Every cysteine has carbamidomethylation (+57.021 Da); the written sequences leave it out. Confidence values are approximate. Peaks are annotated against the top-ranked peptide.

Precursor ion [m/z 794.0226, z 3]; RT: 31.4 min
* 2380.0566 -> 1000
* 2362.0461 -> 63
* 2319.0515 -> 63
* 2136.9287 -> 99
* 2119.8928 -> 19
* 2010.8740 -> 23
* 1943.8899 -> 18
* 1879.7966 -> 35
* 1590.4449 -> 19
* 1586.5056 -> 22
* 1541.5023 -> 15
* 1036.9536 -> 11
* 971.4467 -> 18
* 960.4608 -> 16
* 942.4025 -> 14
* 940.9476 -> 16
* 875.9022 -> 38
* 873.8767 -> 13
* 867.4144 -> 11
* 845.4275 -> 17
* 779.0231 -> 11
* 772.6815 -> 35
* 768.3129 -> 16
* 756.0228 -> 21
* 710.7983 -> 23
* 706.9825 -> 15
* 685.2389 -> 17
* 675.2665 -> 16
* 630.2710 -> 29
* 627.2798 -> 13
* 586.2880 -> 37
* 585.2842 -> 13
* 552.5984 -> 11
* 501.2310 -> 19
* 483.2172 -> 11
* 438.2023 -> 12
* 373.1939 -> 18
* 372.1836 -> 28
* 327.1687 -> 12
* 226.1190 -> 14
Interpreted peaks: prec at 2380.0566, y17 at 2136.9287, y14^2 at 875.9022, prec-64^3 at 772.6815, y15 at 1879.7966, b5 at 630.2710, b3 at 372.1836, b12^2 at 710.7983, b4 at 501.2310, y17-17 at 2119.8928, y6 at 845.4275, b13^2 at 768.3129, y7 at 960.4608, b2-18 at 226.1190, y4 at 585.2842, b4-18 at 483.2172
Top hit: DKQEEGEEM[Oxidation]AKEDFLSWHR
Estimated confidence: 90%
Mods: oxidation on M9
Theoretical neutral mass: 2379.0437 Da
Mass error: +0.9 ppm
Explained intensity: 74%
Backbone bonds with an ion: 7 of 18
From protein: Acyl-CoA dehydrogenase (CCNA_01368, A0A0H3C7R5)
Species: Caulobacter vibrioides
Residues the ladder does not order: D1-K2, G6-E12, F14-L15, S16-R19

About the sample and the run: Sample: Caulobacter vibrioides NA1000. The sample: strain: NA1000; material: whole cells. The proteins had been digested by trypsin. Measurements were performed with timsTOF Pro as the instrument.